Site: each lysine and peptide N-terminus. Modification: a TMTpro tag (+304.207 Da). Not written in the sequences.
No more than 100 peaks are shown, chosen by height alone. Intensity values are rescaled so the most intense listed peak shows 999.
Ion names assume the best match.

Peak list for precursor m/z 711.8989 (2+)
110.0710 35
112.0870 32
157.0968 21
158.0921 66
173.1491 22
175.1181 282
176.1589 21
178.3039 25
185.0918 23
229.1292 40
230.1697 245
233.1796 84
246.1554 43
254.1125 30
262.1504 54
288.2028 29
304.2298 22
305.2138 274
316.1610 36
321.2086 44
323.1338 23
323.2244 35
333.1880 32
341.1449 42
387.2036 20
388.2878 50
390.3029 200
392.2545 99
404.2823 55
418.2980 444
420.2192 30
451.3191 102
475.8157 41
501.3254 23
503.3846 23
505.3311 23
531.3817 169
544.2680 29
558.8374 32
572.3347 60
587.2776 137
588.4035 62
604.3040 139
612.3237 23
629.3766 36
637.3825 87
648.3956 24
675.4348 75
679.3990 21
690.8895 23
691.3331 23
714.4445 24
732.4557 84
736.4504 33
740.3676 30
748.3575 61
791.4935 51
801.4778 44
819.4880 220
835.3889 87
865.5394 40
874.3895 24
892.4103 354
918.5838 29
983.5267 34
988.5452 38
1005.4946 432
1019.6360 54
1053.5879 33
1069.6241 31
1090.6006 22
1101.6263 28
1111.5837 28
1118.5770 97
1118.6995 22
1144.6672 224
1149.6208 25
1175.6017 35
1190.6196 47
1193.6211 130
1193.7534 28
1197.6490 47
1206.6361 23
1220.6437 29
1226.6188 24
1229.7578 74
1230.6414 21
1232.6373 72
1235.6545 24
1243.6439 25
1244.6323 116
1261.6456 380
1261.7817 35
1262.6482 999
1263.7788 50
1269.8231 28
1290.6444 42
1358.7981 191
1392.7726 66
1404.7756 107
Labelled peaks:
* 175.1181 = y1 +R
* 246.1554 = y2 +A
* 333.1880 = y3 +S
* 420.2192 = y4 +S
* 604.3040 = y6 +PS
* 691.3331 = y7 +S
* 748.3575 = y8 +G
* 835.3889 = y9 +S
* 892.4103 = y10 +G
* 1005.4946 = y11 +L
* 418.2980 = b1 +L
* 531.3817 = b2 +L
* 588.4035 = b3 +G
* 675.4348 = b4 +S
* 732.4557 = b5 +G
* 819.4880 = b6 +S
* 1090.6006 = b9 +PSS
* 158.0921 = y1-NH3
* 229.1292 = y2-NH3
* 316.1610 = y3-NH3
* 587.2776 = y6-NH3
* 714.4445 = b5-H2O
* 801.4778 = b6-H2O
* 390.3029 = a1
* 503.3846 = a2
* 791.4935 = a6
* 112.0870 = imm R-NH3
* 305.2138 = cleaved tag
Best match: LLGSGSPSSSAR 99%
Elemental formula: C53[13C]7H104N16[15N]2O21; Precursor error: +2.4 ppm; Share of listed intensity explained: 42%; Bond coverage: 10 of 11; Source protein: Peripherin (Prph, P15331); Protein positions: 52-63; Species: Mus musculus; Measured neutral mass: 1421.783 Da

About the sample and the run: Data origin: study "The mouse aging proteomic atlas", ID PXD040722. The sample was prepared from Mus musculus. Sample details: strain: C57BL/6J; genotype: wild type; mixed in run: ages 6, 15, 24 and 30 months. Digestion of the proteins employed trypsin. Source instrument: Orbitrap Fusion Lumos.